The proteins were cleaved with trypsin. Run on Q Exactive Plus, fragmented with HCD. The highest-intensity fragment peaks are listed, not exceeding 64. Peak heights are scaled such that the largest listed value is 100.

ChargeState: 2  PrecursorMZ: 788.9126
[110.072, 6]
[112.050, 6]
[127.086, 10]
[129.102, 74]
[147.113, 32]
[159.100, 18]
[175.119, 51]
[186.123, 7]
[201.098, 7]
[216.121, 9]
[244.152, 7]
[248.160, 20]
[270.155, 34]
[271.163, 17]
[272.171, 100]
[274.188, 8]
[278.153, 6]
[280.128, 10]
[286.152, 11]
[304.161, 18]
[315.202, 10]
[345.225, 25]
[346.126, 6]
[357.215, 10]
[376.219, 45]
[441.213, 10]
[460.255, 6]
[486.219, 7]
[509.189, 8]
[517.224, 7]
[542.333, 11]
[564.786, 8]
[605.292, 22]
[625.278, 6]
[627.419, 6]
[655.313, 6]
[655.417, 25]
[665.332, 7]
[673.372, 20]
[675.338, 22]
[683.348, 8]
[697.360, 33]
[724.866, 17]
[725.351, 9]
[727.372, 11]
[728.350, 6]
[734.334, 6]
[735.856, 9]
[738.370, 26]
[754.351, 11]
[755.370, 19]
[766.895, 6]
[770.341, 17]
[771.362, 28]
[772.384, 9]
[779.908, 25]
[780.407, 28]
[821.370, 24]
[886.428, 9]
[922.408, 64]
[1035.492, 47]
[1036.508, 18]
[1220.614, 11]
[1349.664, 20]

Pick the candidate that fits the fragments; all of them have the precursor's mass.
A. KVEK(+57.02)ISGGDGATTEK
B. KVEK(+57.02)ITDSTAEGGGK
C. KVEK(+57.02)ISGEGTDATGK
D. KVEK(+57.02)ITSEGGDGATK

Answer D: KVEK(+57.02)ITSEGGDGATK.

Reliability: probable, 90%
Peaks accounted for: 129.10 [y1-H2O], 147.11 [y1], 248.16 [y2], 357.22 [b3], 376.22 [y4], 542.33 [b4], 605.29 [y7], 627.42 [a5], 655.42 [b5], 665.33 [b13²⁺], 675.34 [y13²⁺], 724.87 [y14²⁺], 734.33 [y8], 779.91 [precursor-H2O²⁺], 780.41 [precursor-NH3²⁺], 821.37 [y9], 922.41 [y10], 1035.49 [y11], 1220.61 [y12], 1349.66 [y13]